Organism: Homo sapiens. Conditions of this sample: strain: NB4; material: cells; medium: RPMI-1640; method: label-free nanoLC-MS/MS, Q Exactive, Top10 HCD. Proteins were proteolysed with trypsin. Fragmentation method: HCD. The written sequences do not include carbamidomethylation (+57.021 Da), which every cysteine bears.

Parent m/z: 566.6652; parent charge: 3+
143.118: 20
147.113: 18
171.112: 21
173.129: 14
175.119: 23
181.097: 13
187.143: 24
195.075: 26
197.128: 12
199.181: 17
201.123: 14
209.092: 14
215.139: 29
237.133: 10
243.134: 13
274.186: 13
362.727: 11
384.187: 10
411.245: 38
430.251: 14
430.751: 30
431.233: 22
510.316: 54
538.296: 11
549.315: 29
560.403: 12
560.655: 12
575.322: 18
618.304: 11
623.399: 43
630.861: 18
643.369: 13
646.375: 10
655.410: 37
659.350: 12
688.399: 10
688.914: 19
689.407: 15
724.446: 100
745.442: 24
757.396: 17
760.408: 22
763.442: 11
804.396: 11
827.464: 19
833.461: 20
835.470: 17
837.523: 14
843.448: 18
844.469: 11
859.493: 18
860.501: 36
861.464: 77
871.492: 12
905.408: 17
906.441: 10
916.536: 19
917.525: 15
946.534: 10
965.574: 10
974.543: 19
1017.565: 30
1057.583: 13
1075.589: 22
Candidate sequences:
- (pyro)-QPLARPNTLTLVHVR: high, 99%
Modified residues: cyclisation to pyroglutamate on the N-terminus; Monoisotopic mass: 1696.9737 Da; Precursor error: +0.1 ppm; Explained intensity: 54%; Backbone bonds with an ion: 12 of 14; Species: Homo sapiens; Precursor neutral mass: 1696.974 Da
Ions assigned: y6 724.446; b8 861.464; y4 510.316; y5 623.399; y3 411.245; internal TL 215.139; b5 549.315; internal TL-CO 187.143; y13++ 745.442; y1 175.119; b10 1075.589; b8++ 431.233; b7 760.408; a8 833.461; b9 974.543; y12++ 688.914; b8-H2O 843.448; b2 209.092; y7 837.523; y2 274.186; b10-H2O 1057.583; a2 181.097; internal TL-H2O 197.128; prec-H2O+++ 560.655; y6++ 362.727; b10++ 538.296; b6 646.375; internal VH 237.133